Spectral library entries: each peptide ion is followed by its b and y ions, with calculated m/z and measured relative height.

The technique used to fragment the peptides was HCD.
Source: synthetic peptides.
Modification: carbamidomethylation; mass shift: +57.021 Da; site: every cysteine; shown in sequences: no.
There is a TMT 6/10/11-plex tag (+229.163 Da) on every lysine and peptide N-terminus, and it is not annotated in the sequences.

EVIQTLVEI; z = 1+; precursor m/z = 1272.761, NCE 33
• 359.21:55 "b1"
• 458.28:88 "b2"
• 571.37:84 "b3"
• 699.42:95 "b4"
• 800.47:100 "b5"
• 913.56:90 "b6"
• 1012.62:60 "b7"
• 1141.67:48 "b8"

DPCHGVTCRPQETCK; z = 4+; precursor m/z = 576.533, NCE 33
• 345.20:45 "b1"
• 370.17:14 "b4²⁺"
• 376.28:4 "y1"
• 398.68:26 "b5²⁺"
• 442.25:2 "b2"
• 448.22:6 "b6²⁺"
• 496.26:3 "y6²⁺"
• 498.74:1 "b7²⁺"
• 536.31:5 "y2"
• 567.95:21 "y12³⁺"
• 602.28:42 "b3"
• 621.29:5 "y13³⁺"
• 637.35:6 "y3"
• 653.64:26 "y14³⁺"
• 654.32:17 "y8²⁺"
• 704.85:58 "y9²⁺"
• 754.38:30 "y10²⁺"
• 782.89:100 "y11²⁺"
• 851.42:13 "y12²⁺"
• 931.44:2 "y13²⁺"
• 991.51:4 "y6"

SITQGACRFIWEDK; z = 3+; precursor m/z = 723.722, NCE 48
• 317.20:100 "b1"
• 376.28:90 "y1"
• 430.29:44 "b2"
• 491.30:20 "y2"
• 531.33:28 "b3"
• 552.30:6 "b8²⁺"
• 611.84:3 "y7²⁺"
• 620.35:16 "y3"
• 625.83:2 "b9²⁺"
• 659.39:16 "b4"
• 682.37:2 "b10²⁺"
• 716.41:28 "b5"
• 787.45:15 "b6"
• 806.42:15 "y4"
• 919.51:7 "y5"
• 947.48:4 "b7"
• 1066.58:2 "y6"

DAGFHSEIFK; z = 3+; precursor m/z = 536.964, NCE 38
• 345.20:42 "b1"
• 376.28:46 "y1"
• 379.20:41 "b5²⁺"
• 416.23:5 "b2"
• 422.71:35 "b6²⁺"
• 473.26:30 "b3"
• 487.23:23 "b7²⁺"
• 495.28:4 "y6²⁺"
• 523.34:82 "y2"
• 543.77:3 "b8²⁺"
• 620.32:100 "b4"
• 632.85:2 "y9²⁺"
• 636.43:33 "y3"
• 757.38:4 "b5"
• 765.47:17 "y4"
• 852.50:27 "y5"
• 973.46:1 "b7"

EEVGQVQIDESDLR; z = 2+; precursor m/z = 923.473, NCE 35
• 175.12:12 "y1"
• 288.20:100 "y2"
• 359.21:16 "b1"
• 488.26:29 "b2"
• 490.26:8 "y4"
• 587.32:19 "b3"
• 619.30:37 "y5"
• 644.35:10 "b4"
• 734.33:5 "y6"
• 772.40:31 "b5"
• 871.47:18 "b6"
• 999.53:16 "b7"
• 1074.54:8 "y9"
• 1227.64:9 "b9"
• 1259.62:8 "y11"
• 1356.68:6 "b10"
• 1358.69:5 "y12"
• 1558.74:7 "b12"

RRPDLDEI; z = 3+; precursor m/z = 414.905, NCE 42
• 132.10:48 "y1"
• 271.69:9 "b2²⁺"
• 320.22:16 "b3²⁺"
• 377.73:100 "b4²⁺"
• 434.27:38 "b5²⁺"
• 491.79:62 "b6²⁺"
• 556.31:5 "b7²⁺"

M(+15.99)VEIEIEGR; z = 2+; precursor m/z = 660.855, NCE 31
• 175.12:20 "y1"
• 232.14:100 "y2"
• 361.18:3 "y3"
• 377.21:16 "b1"
• 474.27:40 "y4"
• 476.27:5 "b2"
• 603.31:7 "y5"
• 605.32:15 "b3"
• 716.39:26 "y6"
• 718.40:11 "b4"
• 845.44:17 "y7"
• 847.44:40 "b5"
• 944.50:29 "y8"
• 960.53:15 "b6"
• 1089.57:32 "b7"
• 1146.59:7 "b8"